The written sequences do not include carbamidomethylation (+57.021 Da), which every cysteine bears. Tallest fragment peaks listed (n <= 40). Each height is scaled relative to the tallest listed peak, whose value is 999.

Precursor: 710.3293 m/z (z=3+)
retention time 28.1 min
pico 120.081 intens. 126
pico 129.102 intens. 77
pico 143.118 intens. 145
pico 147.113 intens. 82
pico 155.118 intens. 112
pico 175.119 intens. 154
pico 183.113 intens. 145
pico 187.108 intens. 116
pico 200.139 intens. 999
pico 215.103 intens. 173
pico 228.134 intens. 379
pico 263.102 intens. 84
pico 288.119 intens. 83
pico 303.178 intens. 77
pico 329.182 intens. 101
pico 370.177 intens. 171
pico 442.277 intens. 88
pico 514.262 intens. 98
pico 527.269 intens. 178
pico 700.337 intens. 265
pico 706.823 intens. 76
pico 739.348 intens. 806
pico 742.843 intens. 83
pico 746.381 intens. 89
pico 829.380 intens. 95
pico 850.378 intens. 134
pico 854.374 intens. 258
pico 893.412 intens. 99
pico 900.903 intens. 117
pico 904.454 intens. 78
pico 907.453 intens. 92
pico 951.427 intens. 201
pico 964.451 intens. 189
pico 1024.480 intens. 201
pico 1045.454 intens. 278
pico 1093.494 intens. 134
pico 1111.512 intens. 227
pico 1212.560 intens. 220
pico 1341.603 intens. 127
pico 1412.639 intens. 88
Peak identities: 175.119 -> y1, 303.178 -> y2, 527.269 -> y4, 739.348 -> y6, 370.177 -> y6^2, 854.374 -> y7, 1024.480 -> y9, 1111.512 -> y10, 1212.560 -> y11, 1341.603 -> y12, 1412.639 -> y13, 706.823 -> y13^2, 850.378 -> y16^2, 900.903 -> y17^2, 951.427 -> y18^2, 228.134 -> b2, 329.182 -> b3, 1093.494 -> y10-18, 200.139 -> a2, 288.119 -> int(SEA)
Top candidate: NLTTSEAAETSGLDPDSHQR
How sure: very strong, 99%
Molecular formula: C85H137N27O37; Theoretical neutral mass: 2127.9669 Da; Precursor error: -0.4 ppm; Bond coverage: 13 of 19; Precursor neutral mass: 2127.966 Da; Residues whose order the peaks leave open: N1-L2, S5-A7, G12-L13, P15-D16, S17-H18

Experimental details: Proteins were cut into peptides with trypsin. Which instrument and fragmentation? Orbitrap Exploris 480 and HCD.